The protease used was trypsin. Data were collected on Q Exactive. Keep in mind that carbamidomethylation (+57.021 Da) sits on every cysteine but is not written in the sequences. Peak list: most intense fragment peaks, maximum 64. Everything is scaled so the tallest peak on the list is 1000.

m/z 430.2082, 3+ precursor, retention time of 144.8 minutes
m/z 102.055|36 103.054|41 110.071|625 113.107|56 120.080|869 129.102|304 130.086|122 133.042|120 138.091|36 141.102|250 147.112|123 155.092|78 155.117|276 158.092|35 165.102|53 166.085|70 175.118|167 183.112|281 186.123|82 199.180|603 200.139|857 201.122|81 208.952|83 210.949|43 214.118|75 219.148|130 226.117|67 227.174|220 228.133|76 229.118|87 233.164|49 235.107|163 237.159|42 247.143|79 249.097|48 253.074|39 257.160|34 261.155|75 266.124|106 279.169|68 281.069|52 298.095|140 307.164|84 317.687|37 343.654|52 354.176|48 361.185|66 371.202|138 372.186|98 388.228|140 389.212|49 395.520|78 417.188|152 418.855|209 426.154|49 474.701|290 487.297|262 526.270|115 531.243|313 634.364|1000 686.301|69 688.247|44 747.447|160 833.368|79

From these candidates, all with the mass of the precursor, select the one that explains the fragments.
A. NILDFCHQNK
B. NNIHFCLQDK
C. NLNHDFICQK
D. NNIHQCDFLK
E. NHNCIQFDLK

A = NILDFCHQNK. Ion matches (b and y): 11 for A, 1 for B, 4 for C, 1 for D and 1 for E.

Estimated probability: 99%
Peak identities:
110.071	H immonium
120.080	F immonium
129.102	y1-18
130.086	y1-17
133.042	C(cam) immonium
147.112	y1
200.139	a2
228.133	b2
261.155	y2
343.654	y5^2
371.202	y3-18
372.186	y3-17
389.212	y3
417.188	y6^2
426.154	int. CHQ
474.701	y7^2
526.270	y4
531.243	y8^2
686.301	y5
833.368	y6
Further peaks fit a co-eluting peptide: LLFVNVR, charge 2, m/z 430.77; its peaks: y1 175.118, b2 227.174, y3 388.228, y4 487.297, y5 634.364, y6 747.447